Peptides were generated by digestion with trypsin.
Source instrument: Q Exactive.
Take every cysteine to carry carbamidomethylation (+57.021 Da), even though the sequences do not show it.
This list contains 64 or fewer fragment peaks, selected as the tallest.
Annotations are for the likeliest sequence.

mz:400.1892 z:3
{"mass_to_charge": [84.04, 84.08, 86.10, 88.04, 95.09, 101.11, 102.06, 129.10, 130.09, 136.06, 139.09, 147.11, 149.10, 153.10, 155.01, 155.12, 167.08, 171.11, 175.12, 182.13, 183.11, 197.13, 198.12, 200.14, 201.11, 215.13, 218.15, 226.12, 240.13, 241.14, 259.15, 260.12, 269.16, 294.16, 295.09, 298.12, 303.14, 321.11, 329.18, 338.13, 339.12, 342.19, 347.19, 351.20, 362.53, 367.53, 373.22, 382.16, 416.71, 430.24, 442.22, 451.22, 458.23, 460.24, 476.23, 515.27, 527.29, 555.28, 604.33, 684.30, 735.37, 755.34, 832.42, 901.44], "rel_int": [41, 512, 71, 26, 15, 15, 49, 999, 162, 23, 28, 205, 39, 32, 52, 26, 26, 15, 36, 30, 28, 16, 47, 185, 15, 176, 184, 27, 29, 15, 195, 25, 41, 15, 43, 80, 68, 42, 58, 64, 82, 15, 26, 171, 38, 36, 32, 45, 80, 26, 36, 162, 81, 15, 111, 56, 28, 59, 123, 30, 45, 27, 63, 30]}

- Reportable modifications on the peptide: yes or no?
  Yes (phosphorylation on S3).

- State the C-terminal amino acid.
  Lysine (K)

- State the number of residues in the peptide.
  10 residues long.

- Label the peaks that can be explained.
  imm E-H2O	84.04
imm K-NH3	84.08
imm K	101.11
imm E	102.06
y1-H2O	129.10
y1-NH3	130.09
y1	147.11
b2-H2O	182.13
b2-NH3	183.11
b2	200.14
y2	218.15
b3-H3PO4	269.16
y5-NH3++	294.16
b5++	298.12
y3-H2O	329.18
y3	347.19
p-H3PO4+++	367.53
y7++	416.71
b8-H3PO4++	442.22
y8-H3PO4++	451.22
y4-H2O	458.23
y4	476.23
y9-H3PO4++	515.27
y5	604.33
y6	735.37
y7	832.42
y8-H3PO4	901.44

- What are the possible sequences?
  AKS[+79.9663]PMKEEAK (prob. 99%)